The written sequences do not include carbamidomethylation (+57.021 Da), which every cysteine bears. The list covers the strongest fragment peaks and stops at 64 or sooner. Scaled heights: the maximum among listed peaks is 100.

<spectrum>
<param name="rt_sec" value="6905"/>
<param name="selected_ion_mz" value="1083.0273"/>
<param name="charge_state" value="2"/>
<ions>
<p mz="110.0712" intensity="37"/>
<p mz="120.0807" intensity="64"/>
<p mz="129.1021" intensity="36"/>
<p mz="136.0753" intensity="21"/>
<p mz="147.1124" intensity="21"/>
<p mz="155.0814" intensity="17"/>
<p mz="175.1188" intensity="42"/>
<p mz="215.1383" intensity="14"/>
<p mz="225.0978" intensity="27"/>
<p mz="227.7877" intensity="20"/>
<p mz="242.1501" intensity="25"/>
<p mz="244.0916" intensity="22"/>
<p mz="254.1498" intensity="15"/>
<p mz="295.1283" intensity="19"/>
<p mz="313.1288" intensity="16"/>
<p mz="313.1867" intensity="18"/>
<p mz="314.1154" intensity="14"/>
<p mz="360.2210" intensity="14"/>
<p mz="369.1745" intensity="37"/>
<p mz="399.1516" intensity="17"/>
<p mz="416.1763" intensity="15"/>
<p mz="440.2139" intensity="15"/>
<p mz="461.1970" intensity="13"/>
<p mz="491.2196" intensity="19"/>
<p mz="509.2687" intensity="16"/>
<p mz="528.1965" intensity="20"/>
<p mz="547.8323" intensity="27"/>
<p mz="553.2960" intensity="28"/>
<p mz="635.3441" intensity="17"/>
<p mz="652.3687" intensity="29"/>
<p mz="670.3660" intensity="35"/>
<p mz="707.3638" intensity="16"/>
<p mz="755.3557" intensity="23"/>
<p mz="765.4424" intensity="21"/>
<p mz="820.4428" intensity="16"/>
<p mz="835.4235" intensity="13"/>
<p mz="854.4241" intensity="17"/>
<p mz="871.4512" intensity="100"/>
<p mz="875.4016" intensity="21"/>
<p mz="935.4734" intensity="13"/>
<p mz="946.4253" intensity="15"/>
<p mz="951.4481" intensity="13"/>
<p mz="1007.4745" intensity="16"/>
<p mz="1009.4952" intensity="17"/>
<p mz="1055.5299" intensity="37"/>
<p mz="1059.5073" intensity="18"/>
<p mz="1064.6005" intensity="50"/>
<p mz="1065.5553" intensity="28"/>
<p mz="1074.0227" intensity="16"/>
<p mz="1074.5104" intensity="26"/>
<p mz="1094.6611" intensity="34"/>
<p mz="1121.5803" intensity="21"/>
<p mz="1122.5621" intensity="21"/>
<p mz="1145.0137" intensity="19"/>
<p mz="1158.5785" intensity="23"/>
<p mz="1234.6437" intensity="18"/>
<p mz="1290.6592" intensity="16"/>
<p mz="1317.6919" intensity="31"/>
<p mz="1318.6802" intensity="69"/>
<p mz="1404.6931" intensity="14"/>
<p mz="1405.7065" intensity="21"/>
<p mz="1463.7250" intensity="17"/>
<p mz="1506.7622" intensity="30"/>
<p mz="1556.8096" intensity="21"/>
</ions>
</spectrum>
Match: PGEDEPLHALVTANTMENVK
Confidence: strong
Competing matches: n/a
Elemental formula: C92H149N25O33S
Calculated mass: 2164.0470 Da
Precursor error: -3.2 ppm
Intensity explained: 21%
Backbone bonds with an ion: 9 of 19
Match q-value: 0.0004
Termini: one end was not made by the enzyme
Order not fixed by the main ion series: P1-G2, E3-D4, P6-H8, T12-E17, N18-V19
Marked peaks: [(110.0712, "Imm-H"), (129.1021, "y1-H2O"), (147.1124, "y1"), (155.0814, "b2"), (360.2210, "y3"), (399.1516, "b4"), (528.1965, "b5"), (875.4016, "b8"), (946.4253, "b9"), (951.4481, "b18-H2O++"), (1007.4745, "y9"), (1059.5073, "b10"), (1074.0227, "precursor-H2O++"), (1074.5104, "precursor-NH3++"), (1158.5785, "b11"), (1290.6592, "y12")]

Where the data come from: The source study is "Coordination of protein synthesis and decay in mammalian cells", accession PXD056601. organism=Mus musculus. Protease used: trypsin. Instrument used: Orbitrap Exploris 480. Fragmentation used: HCD.